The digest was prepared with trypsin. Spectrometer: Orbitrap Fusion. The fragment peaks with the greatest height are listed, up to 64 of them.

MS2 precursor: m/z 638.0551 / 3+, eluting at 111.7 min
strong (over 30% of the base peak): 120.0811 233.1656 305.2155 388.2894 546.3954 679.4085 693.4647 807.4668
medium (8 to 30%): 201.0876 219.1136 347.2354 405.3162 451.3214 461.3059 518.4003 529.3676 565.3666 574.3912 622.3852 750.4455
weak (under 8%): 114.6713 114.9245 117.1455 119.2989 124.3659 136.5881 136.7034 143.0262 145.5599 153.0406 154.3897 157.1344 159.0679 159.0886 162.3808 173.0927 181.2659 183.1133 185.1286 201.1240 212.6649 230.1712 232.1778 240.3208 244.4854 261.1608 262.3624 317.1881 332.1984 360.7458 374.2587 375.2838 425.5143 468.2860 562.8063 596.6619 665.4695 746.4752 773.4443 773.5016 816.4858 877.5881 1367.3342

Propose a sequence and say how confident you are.
FLK[TMTpro]IAEVGAGGNK[TMTpro] - 99%

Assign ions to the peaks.
120.08 (immonium F), 233.17 (a2), 261.16 (b2), 305.22 (intact tag), 347.24 (b3²⁺), 451.32 (y1), 565.37 (y2), 622.39 (y3), 665.47 (a3), 679.41 (y4), 693.46 (b3), 746.48 (internal-K[TMTpro]IAE), 750.45 (y5), 807.47 (y6), 877.59 (b5)